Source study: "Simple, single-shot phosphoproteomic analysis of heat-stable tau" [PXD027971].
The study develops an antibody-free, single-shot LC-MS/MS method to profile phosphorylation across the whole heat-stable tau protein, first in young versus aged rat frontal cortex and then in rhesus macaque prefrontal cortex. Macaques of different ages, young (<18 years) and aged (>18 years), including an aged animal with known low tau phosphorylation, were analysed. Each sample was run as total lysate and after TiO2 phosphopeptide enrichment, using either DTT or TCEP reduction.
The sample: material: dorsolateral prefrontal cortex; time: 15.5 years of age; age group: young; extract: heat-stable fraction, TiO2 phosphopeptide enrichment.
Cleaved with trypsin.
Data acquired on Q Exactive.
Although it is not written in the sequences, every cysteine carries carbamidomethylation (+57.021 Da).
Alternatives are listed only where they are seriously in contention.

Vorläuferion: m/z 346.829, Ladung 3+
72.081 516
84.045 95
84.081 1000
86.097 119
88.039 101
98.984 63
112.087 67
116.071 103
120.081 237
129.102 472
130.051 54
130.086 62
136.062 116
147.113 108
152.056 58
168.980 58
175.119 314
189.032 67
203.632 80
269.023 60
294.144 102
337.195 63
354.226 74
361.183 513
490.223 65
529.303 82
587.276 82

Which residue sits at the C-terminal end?
Arginine (R).

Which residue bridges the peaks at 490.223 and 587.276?
The residue mass of proline (P) is 97.053, which matches the gap of 97.053.

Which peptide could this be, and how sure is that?
1) KRS[Phospho]PEGER, probability 0.99

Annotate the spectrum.
84.045 -> imm. E-H2O, 84.081 -> imm. K-NH3, 112.087 -> imm. R-NH3, 175.119 -> y1, 294.144 -> y5^2+, 354.226 -> b3-H3PO4, 361.183 -> y3, 490.223 -> y4, 587.276 -> y5

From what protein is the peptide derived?
Metal transporter (CNNM1, A0A5F7Z9S3, Macaca mulatta), residues 952 to 959; the same sequence is also encoded elsewhere (other genes: 1).

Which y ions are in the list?
y1, y3, y4 and y5.